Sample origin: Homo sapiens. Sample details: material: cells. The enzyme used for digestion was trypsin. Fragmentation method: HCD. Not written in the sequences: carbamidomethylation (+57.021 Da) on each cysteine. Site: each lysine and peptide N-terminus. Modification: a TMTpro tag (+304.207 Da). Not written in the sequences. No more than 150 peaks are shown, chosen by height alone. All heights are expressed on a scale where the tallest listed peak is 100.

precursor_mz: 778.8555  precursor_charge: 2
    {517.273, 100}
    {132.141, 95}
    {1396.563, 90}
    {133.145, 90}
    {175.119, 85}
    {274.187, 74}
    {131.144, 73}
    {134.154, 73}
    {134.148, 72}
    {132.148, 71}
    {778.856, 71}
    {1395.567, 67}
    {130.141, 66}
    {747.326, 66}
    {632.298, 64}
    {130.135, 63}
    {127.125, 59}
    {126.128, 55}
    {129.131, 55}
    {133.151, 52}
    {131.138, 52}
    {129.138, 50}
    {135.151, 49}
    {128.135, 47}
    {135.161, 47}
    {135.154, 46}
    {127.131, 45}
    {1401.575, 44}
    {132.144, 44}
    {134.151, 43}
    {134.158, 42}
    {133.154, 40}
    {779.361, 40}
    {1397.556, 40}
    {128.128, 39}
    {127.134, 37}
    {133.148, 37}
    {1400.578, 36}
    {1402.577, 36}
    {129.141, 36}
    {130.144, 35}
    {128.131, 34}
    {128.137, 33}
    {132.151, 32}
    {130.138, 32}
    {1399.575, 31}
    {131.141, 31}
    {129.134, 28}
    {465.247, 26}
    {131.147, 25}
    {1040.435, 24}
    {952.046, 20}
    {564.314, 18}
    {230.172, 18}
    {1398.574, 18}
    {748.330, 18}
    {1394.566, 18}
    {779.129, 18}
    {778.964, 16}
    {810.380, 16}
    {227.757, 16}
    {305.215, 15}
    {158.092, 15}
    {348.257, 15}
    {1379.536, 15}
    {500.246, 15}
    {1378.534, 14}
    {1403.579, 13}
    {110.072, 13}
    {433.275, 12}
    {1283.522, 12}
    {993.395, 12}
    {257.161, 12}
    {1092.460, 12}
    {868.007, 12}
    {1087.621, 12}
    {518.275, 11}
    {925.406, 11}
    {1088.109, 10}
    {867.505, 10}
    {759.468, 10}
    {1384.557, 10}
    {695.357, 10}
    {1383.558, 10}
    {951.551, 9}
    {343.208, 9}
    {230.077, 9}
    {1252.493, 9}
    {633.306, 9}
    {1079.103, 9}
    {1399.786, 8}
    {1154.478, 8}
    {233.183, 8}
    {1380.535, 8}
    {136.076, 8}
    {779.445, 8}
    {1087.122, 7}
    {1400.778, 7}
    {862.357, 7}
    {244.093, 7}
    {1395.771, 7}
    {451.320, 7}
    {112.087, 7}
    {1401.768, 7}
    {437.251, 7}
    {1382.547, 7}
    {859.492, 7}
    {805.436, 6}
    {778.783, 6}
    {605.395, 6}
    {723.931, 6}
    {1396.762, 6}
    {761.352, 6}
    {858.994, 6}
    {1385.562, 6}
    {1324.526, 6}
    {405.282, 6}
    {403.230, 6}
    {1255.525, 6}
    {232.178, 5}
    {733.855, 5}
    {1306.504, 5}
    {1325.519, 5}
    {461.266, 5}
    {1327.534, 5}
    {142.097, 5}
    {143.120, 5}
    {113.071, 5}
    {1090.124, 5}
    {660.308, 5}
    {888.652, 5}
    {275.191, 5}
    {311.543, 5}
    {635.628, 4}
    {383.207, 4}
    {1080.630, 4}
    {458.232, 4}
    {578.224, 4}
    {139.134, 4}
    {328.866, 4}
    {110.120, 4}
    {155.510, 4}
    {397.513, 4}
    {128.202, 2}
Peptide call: CVMDDDNEVR, probability 99%
Molecular formula: C55[13C]7H102N16[15N]2O24S2
Theoretical neutral mass: 1555.6931 Da
Bonds covered: 9 of 9
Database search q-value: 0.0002
From protein: Coatomer subunit gamma-1 (COPG1, Q9Y678)
Species: Homo sapiens
Residues the ladder does not order: none
Ions assigned:
112.087,R-NH3 immonium
126.128,reporter
127.125,reporter
127.131,reporter
127.134,reporter
128.128,reporter
128.131,reporter
128.135,reporter
128.137,reporter
129.131,reporter
129.134,reporter
129.138,reporter
129.141,reporter
130.135,reporter
130.138,reporter
130.141,reporter
130.144,reporter
131.138,reporter
131.141,reporter
131.144,reporter
131.147,reporter
132.141,reporter
132.144,reporter
132.148,reporter
132.151,reporter
133.145,reporter
133.148,reporter
133.151,reporter
133.154,reporter
134.148,reporter
134.151,reporter
134.154,reporter
134.158,reporter
135.151,reporter
135.154,reporter
135.161,reporter
158.092,y1-NH3
175.119,y1
230.077,internal DN
244.093,internal NE
257.161,y2-NH3
274.187,y2
275.191,y2 13C
305.215,whole tag
403.230,y3
437.251,a1
465.247,b1
500.246,y4-NH3
517.273,y4
518.275,y4 13C
564.314,b2
632.298,y5
633.306,y5 13C
695.357,b3
747.326,y6
748.330,y6 13C
778.856,precursor++
779.361,precursor++ 13C
810.380,b4
862.357,y7
925.406,b5
993.395,y8
1040.435,b6
1092.460,y9
1154.478,b7
1255.525,a8
1283.522,b8